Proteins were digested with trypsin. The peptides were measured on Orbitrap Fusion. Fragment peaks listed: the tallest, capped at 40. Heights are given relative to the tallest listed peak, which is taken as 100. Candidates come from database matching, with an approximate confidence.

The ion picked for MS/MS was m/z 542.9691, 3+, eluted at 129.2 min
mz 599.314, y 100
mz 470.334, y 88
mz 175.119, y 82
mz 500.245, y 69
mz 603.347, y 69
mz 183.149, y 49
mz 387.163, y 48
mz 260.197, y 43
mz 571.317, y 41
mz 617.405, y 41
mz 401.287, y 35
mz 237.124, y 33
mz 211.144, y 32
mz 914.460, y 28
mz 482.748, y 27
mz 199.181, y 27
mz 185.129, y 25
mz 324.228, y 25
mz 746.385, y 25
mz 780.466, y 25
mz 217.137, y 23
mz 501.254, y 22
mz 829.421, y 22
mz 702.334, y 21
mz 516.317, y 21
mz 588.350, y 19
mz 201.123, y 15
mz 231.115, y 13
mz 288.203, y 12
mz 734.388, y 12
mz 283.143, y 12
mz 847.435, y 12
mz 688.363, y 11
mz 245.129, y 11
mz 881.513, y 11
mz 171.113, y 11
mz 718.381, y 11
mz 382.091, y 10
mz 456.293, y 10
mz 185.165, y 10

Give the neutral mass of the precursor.
Computed: 1625.885 Da. Method: (m/z − 1.00728) × 3.

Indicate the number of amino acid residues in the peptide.
The peptide has 13 residues.

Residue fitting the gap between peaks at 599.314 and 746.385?
Delta = 147.071; match: phenylalanine (F) (residue mass 147.068).

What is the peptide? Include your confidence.
DRDLVFTYFPILK 99%

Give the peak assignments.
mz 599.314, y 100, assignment b5+
mz 470.334, y 88, assignment y4+
mz 175.119, y 82, assignment none
mz 500.245, y 69, assignment b4+
mz 603.347, y 69, assignment none
mz 183.149, y 49, assignment int. PI-CO
mz 387.163, y 48, assignment b3+
mz 260.197, y 43, assignment y2+
mz 571.317, y 41, assignment a5+
mz 617.405, y 41, assignment y5+
mz 401.287, y 35, assignment none
mz 237.124, y 33, assignment none
mz 211.144, y 32, assignment int. PI
mz 914.460, y 28, assignment none
mz 482.748, y 27, assignment none
mz 199.181, y 27, assignment none
mz 185.129, y 25, assignment none
mz 324.228, y 25, assignment int. PIL
mz 746.385, y 25, assignment b6+
mz 780.466, y 25, assignment y6+
mz 217.137, y 23, assignment none
mz 501.254, y 22, assignment none
mz 829.421, y 22, assignment b7-H2O+
mz 702.334, y 21, assignment none
mz 516.317, y 21, assignment none
mz 588.350, y 19, assignment none
mz 201.123, y 15, assignment none
mz 231.115, y 13, assignment none
mz 288.203, y 12, assignment none
mz 734.388, y 12, assignment none
mz 283.143, y 12, assignment none
mz 847.435, y 12, assignment b7+
mz 688.363, y 11, assignment none
mz 245.129, y 11, assignment int. FP
mz 881.513, y 11, assignment y7+
mz 171.113, y 11, assignment none
mz 718.381, y 11, assignment none
mz 382.091, y 10, assignment none
mz 456.293, y 10, assignment none
mz 185.165, y 10, assignment none

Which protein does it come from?
Branched-chain amino acid ABC transporter, ATP-binding protein (SPO1848, Q5LSC0, Ruegeria pomeroyi), residues 117 to 129.